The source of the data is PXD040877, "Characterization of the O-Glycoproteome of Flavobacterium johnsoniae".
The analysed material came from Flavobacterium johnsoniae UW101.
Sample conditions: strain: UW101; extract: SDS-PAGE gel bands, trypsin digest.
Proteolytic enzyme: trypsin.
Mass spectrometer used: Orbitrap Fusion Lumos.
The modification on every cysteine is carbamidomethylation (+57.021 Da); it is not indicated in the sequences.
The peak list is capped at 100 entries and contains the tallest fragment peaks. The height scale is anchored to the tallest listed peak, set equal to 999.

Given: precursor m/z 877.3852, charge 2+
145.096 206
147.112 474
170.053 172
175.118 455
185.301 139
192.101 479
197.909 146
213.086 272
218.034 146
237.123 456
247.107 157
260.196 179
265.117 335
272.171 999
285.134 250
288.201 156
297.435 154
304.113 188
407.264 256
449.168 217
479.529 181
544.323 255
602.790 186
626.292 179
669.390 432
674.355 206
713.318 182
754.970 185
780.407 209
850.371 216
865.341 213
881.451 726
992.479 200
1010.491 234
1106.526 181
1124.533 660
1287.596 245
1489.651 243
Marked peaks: 147.112 y1; 260.196 y2; 407.264 y3; 780.407 y6; 881.451 y7; 1010.491 y8; 1124.533 y9; 1287.596 y10; 1489.651 y12; 265.117 b2; 992.479 y8-H2O; 1106.526 y9-H2O; 247.107 b2-H2O; 449.168 b4-H2O; 237.123 a2; 304.113 int(TDS)
Proposed peptide: YTDSYNETGYH(ox)FIK (confidence 0.30); anything else (confidence 0.70)